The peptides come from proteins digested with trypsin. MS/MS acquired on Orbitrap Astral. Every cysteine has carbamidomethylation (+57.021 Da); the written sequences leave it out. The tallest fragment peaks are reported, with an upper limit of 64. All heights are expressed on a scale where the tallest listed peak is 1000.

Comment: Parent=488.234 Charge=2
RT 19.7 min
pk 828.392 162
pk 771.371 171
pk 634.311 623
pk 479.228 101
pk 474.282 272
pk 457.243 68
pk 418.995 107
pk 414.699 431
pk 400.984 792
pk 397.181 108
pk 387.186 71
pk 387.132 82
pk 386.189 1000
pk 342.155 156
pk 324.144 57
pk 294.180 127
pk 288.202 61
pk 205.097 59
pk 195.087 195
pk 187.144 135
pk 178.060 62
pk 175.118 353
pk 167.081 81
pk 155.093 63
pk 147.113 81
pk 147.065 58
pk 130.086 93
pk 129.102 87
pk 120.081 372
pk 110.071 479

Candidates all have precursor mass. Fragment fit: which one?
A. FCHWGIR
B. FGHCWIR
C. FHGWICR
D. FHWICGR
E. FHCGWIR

The answer is B, FGHCWIR.

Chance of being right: 99%
Peak labels: 175.118 is y1 | 288.202 is y2 | 474.282 is y3 | 634.311 is y4 | 771.371 is y5 | 386.189 is y5(2+) | 828.392 is y6 | 414.699 is y6(2+) | 205.097 is b2 | 342.155 is b3 | 324.144 is b3-H2O | 479.228 is prec-H2O(2+) | 195.087 is int GH | 110.071 is immonium H | 120.081 is immonium F